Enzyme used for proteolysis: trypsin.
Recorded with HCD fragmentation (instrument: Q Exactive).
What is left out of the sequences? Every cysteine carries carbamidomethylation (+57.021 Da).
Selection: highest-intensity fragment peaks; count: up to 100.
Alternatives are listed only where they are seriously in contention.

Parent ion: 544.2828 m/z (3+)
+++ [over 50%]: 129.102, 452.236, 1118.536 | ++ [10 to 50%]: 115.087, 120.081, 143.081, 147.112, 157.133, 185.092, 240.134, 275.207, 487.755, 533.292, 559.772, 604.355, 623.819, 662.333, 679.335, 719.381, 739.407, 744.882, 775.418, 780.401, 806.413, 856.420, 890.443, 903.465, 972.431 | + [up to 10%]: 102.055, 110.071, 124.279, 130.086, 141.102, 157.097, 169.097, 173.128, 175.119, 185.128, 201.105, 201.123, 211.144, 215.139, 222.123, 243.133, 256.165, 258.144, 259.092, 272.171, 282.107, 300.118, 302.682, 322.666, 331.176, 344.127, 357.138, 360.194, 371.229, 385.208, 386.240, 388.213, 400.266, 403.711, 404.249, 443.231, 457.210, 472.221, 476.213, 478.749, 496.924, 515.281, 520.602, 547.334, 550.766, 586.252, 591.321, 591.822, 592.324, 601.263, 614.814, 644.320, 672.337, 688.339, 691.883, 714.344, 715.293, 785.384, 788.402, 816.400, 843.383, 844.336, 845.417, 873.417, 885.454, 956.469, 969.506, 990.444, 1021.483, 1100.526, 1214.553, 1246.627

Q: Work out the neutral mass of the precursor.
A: The m/z less the proton mass (1.00728), all multiplied by 3, is 1629.827 Da.

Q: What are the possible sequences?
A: AALEKPMDLEEEKK 0.99

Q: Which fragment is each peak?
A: [(147.112, "y1"), (275.207, "y2"), (404.249, "y3"), (533.292, "y4"), (662.333, "y5"), (775.418, "y6"), (388.213, "y6++"), (890.443, "y7"), (1021.483, "y8"), (1118.536, "y9"), (559.772, "y9++"), (1246.627, "y10"), (623.819, "y10++"), (688.339, "y11++"), (744.882, "y12++"), (496.924, "y12+++"), (780.401, "y13++"), (520.602, "y13+++"), (143.081, "b2"), (256.165, "b3"), (385.208, "b4"), (856.420, "b8"), (969.506, "b9"), (129.102, "y1-H2O"), (130.086, "y1-NH3"), (386.240, "y3-H2O"), (515.281, "y4-H2O"), (258.144, "y4-H2O++"), (644.320, "y5-H2O"), (322.666, "y5-H2O++"), (873.417, "y7-NH3"), (1100.526, "y9-H2O"), (550.766, "y9-H2O++"), (614.814, "y10-H2O++"), (679.335, "y11-H2O++"), (115.087, "a2"), (157.133, "internal AL-CO"), (185.128, "internal AL"), (215.139, "internal LE-CO"), (243.133, "internal LE"), (259.092, "internal EE"), (344.127, "internal PMD"), (371.229, "internal LEK"), (457.210, "internal PMDL"), (472.221, "internal KPMD"), (586.252, "internal PMDLE"), (715.293, "internal PMDLEE"), (102.055, "immonium E")]